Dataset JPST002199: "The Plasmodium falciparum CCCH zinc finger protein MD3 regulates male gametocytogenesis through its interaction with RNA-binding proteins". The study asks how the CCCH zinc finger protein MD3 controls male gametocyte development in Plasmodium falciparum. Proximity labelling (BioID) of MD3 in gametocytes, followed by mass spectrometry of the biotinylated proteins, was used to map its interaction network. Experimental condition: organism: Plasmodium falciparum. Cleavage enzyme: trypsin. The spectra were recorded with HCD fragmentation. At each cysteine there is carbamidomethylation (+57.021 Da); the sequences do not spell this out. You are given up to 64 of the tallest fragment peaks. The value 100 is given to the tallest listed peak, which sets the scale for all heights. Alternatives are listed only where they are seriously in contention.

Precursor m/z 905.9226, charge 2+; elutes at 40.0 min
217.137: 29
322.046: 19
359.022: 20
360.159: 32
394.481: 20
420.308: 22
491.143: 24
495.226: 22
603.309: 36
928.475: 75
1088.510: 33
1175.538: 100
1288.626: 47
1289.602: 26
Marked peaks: 603.309 y5 | 928.475 y8 | 1088.510 y9 | 1175.538 y10 | 1288.626 y11 | 360.159 b3 | 217.137 a2
Sequence: IMDYLSCPLDDVVDR
Conf.: probable, 90%
Theoretical neutral mass: 1809.8277 Da | Precursor error: +1.6 ppm | Matched intensity: 70% | Bond coverage: 6 of 14 | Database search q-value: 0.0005 | Order taken from the database: I1-D3, P8-D10, D11-R15